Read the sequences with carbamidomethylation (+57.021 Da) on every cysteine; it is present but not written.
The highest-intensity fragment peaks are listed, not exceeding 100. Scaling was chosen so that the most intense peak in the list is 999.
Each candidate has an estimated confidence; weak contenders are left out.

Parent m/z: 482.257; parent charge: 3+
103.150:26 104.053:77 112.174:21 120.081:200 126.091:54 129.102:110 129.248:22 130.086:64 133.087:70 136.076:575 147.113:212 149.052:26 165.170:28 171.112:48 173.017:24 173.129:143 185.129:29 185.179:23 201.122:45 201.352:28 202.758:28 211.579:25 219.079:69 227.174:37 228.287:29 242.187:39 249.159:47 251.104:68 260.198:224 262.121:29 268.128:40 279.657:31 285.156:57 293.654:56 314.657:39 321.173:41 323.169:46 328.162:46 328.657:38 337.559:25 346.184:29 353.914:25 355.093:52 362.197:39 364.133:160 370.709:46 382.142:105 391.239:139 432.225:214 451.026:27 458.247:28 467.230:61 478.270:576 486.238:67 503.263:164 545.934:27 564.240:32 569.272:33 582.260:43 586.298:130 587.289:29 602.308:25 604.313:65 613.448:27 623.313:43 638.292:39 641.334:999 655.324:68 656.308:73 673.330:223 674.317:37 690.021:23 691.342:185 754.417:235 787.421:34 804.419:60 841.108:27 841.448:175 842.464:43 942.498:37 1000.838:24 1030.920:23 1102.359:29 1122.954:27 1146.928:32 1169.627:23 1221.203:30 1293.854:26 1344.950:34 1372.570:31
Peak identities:
147.113  y1 +K
260.198  y2 +I
391.239  y3 +M
478.270  y4 +S
641.334  y5 +Y
321.173  y5(2+)
754.417  y6 +L
841.448  y7 +S
942.498  y8 +T
171.112  b1 +[+42.0106]-K
285.156  b2 +N
432.225  b3 +F
503.263  b4 +A
604.313  b5 +T
691.342  b6 +S
804.419  b7 +L
129.102  y1-H2O
130.086  y1-NH3
242.187  y2-H2O
268.128  b2-NH3
486.238  b4-NH3
586.298  b5-H2O
587.289  b5-NH3
293.654  b5-H2O(2+)
673.330  b6-H2O
674.317  b6-NH3
173.129  int SL-CO
201.122  int SL
219.079  int SM
251.104  int YS
262.121  int NF
364.133  int YSM-H2O
382.142  int YSM
104.053  imm(M)
120.081  imm(F)
136.076  imm(Y)
Candidate: [+42.0106]-KNFATSLYSMIK - almost certain, 99%
PTMs: acetylation on the N-terminus; Chemical formula: C66H105N15O19S; Matched intensity: 75%; Bonds covered: 11 of 11; Protein: Annexin A5 (ANXA5, P08758); Species: Homo sapiens; Neutral mass: 1443.749 Da; Stretches of unproven order: none

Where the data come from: The sample derives from Homo sapiens. Proteins were subjected to digestion with trypsin. MS2 fragmentation method: HCD.